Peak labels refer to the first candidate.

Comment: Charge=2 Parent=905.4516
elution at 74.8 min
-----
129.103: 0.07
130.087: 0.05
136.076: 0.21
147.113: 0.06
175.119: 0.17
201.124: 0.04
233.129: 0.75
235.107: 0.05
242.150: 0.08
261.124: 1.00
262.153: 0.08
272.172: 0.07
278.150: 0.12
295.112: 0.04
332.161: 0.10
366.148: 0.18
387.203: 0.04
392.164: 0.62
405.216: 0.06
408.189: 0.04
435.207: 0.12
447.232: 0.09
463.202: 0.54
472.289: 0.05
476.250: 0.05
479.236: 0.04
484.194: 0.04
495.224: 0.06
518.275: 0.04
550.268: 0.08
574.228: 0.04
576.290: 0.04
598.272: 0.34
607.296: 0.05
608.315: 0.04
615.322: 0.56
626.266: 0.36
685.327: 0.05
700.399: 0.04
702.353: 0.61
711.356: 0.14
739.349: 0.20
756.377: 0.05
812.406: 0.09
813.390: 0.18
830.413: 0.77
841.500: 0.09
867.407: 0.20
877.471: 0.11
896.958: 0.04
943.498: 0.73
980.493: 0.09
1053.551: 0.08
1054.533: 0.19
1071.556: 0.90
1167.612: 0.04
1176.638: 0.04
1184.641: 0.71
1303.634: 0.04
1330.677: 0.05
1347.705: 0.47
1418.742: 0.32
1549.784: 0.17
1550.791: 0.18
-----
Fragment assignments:
261.124 b_2
1071.556 y_10
830.413 y_8
233.129 a_2
943.498 y_9
1184.641 y_11
392.164 b_3
702.353 y_7
615.322 y_6
463.202 b_4
1347.705 y_12
626.266 b_5
598.272 a_5
1418.742 y_13
136.076 imm. Y
739.349 b_6
867.407 b_7
1054.533 y_10-NH3
366.148 YMA internal
1550.791 y_14 iso1
813.390 y_8-NH3
175.119 y_1
1549.784 y_14
711.356 a_6
435.207 a_4
447.232 y_4
812.406 y_8-H2O
980.493 b_8
262.153 y_2
1053.551 y_10-H2O
242.150 LQ internal
405.216 YLQ internal
685.327 y_7-NH3
476.250 AYLQ internal
235.107 AY internal
1330.677 y_12-NH3
479.236 MAYL internal
295.112 YM internal
1167.612 y_11-NH3
Suggested sequence: PYMAYLQIQSPAGQSR
Estimated probability: 0.99
Modifications: none
Elemental formula: C80H124N22O24S
Theoretical neutral mass: 1808.8880 Da
Precursor mass error: +0.4 ppm
Matched intensity: 89%
Bond coverage: 12 of 15
Species: Homo sapiens
Precursor neutral mass: 1808.889 Da
Order not shown by the fragments: P1-Y2, P11-A12, G13-Q14

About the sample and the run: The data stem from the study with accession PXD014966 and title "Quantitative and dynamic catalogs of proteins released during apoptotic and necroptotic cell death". The sample is from Homo sapiens. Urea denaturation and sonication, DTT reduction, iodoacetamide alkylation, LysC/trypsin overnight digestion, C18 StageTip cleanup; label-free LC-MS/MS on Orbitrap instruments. Digestion protease: trypsin. Note that fragmentation was by HCD.